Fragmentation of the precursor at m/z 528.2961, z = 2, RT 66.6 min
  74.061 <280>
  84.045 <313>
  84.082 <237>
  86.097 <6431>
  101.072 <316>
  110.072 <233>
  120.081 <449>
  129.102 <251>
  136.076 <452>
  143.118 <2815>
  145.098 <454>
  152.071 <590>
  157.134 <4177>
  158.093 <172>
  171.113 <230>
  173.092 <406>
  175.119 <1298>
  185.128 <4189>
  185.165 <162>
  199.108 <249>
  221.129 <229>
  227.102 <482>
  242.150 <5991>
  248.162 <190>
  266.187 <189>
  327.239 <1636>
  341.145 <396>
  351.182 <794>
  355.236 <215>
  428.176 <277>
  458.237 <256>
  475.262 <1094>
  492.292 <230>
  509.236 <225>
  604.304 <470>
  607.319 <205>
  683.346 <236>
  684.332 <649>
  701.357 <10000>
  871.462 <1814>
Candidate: ALGIPENSVR (confident, 99%)
Mods: none; Elemental formula: C45H78N14O15; Bond coverage: 6 of 9; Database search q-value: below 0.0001; From protein: CBM20 domain-containing protein (GLYMA_10G298000, A0A0R0I7Q2); Protein positions: 646-655; Taxon: Glycine max; Neutral mass: 1054.578 Da; Residues whose order the peaks leave open: A1-L2, N7-V9
Peak labels:
imm(E-H2O) 84.045
imm(L/I) 86.097
int(LG-CO) 143.118
a2 157.134
y1-NH3 158.093
int(LG) 171.113
y1 175.119
b2 185.128
int(PE-CO) 199.108
int(PE) 227.102
b3 242.150
a4 327.239
int(PEN) 341.145
y6 2+ 351.182
b4 355.236
int(PENS) 428.176
y4-NH3 458.237
y4 475.262
y5 604.304
y6-H2O 683.346
y6-NH3 684.332
y6 701.357
y8 871.462

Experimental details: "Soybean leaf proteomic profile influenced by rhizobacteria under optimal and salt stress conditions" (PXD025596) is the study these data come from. Derived from Glycine max. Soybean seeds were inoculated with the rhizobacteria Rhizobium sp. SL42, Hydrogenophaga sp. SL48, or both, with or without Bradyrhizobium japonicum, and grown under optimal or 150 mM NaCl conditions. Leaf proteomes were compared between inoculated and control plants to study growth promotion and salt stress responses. Sample details: material: leaf; setting: growth chamber, vermiculite; time: 28 days after planting. The peptides come from proteins digested with trypsin. Note that the instrument was Q Exactive HF.